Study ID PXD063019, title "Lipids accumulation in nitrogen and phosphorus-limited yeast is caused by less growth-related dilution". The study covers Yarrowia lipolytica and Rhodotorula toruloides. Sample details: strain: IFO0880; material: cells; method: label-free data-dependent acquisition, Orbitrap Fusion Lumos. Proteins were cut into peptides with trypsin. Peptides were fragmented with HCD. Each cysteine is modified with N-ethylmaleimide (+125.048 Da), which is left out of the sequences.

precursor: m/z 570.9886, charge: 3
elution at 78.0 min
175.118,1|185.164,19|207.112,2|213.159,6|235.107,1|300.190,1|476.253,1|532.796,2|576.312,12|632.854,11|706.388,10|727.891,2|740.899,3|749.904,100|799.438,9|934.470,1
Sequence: LVSFISLSTFTPSRR
Estimated probability: 0.99
Modifications: none
Chemical formula: C78H127N21O22
Monoisotopic mass: 1709.9465 Da
Matched intensity: 99%
Order not shown by the fragments: S8-R14
Fragment matches: 175.118 y1, 185.164 a2, 207.112 internal-SF-CO, 213.159 b2, 235.107 internal-SF, 300.190 b3, 476.253 y8++, 532.796 y9++, 576.312 y10++, 632.854 y11++, 706.388 y12++, 740.899 y13-H2O++, 749.904 y13++, 799.438 y14++, 934.470 y8-NH3